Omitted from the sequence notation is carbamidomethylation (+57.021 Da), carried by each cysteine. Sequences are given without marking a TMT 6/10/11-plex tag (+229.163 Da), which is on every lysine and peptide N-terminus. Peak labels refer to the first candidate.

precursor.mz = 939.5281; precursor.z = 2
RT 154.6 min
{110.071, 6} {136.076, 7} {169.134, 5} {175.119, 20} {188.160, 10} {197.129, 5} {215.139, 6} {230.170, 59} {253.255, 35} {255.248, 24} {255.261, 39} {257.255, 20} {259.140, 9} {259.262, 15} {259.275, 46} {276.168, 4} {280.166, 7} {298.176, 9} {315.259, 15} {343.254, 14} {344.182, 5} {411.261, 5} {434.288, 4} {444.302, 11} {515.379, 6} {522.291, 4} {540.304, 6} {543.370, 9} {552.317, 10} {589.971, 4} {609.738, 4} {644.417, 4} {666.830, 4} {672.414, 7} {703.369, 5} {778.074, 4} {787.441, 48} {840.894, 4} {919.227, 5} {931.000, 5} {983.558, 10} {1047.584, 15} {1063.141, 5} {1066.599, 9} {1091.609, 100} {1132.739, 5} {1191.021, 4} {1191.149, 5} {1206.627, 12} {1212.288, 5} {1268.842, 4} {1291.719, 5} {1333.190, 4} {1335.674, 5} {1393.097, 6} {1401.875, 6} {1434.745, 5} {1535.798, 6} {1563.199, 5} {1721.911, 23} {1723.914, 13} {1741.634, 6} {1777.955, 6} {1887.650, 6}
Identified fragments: [(175.119, "y1 +R"), (276.168, "y2 +T"), (552.317, "y4 +YI"), (1091.609, "y9"), (1206.627, "y10 +D"), (1335.674, "y11 +E"), (1434.745, "y12 +V"), (1535.798, "y13 +T"), (343.254, "b1 +L"), (444.302, "b2 +T"), (543.370, "b3 +V"), (672.414, "b4 +E"), (787.441, "b5 +D"), (983.558, "b7 +PV"), (259.140, "y2-NH3"), (1066.599, "b8-H2O"), (315.259, "a1"), (515.379, "a3"), (644.417, "a4"), (280.166, "int. PVT-H2O"), (298.176, "int. PVT"), (344.182, "int. TLE"), (411.261, "int. PVTL"), (540.304, "int. PVTLE"), (703.369, "int. PVTLEY"), (136.076, "imm(Y)"), (230.170, "tag ion")]
Peptide candidates:
* LTVEDPVTLEYITR (confidence 99%)
Mods: only the fixed ones | Monoisotopic mass: 1877.0349 Da | Share of listed intensity explained: 52% | Bonds covered: 9 of 13 | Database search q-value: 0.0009 | Neutral mass: 1877.042 Da | Order taken from the database: P6-V7, T8-E10, Y11-I12

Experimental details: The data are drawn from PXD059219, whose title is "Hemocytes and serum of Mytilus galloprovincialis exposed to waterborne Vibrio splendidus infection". Biological source: Mytilus galloprovincialis. Proteolysis: trypsin. These spectra were measured on LTQ Orbitrap Elite.